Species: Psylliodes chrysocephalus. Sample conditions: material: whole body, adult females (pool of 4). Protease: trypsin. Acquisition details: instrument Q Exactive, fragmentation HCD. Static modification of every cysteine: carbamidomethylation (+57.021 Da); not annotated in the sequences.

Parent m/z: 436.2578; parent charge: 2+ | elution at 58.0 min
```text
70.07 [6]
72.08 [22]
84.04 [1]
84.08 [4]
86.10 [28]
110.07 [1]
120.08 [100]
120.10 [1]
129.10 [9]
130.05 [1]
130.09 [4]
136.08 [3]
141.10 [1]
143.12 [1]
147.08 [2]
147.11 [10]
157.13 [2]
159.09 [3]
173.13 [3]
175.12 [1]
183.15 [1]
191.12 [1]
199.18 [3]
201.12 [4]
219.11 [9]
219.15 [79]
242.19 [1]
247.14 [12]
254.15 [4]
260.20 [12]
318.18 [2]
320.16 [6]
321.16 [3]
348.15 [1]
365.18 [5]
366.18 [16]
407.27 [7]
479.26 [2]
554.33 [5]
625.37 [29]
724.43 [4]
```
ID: FVAFFLK
Confidence: very high, 99%
Elemental formula: C47H66N8O8
Calculated monoisotopic mass: 870.5004 Da
Bonds covered: 6 of 6
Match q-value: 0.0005
Source protein: Rieske domain-containing protein (PSYICH_LOCUS3349, A0A9P0CKT7)
Precursor neutral mass: 870.501 Da
Order taken from the database: none
Annotated peaks: imm V at 72.08, imm K-NH3 at 84.08, imm L/I at 86.10, imm F at 120.08, y1-H2O at 129.10, y1-NH3 at 130.09, y1 at 147.11, internal AF-CO at 191.12, internal AF at 219.11, a2 at 219.15, y2-H2O at 242.19, b2 at 247.14, y2 at 260.20, b3 at 318.18, internal AFF at 366.18, y3 at 407.27, internal AFFL at 479.26, y4 at 554.33, y5 at 625.37, y6 at 724.43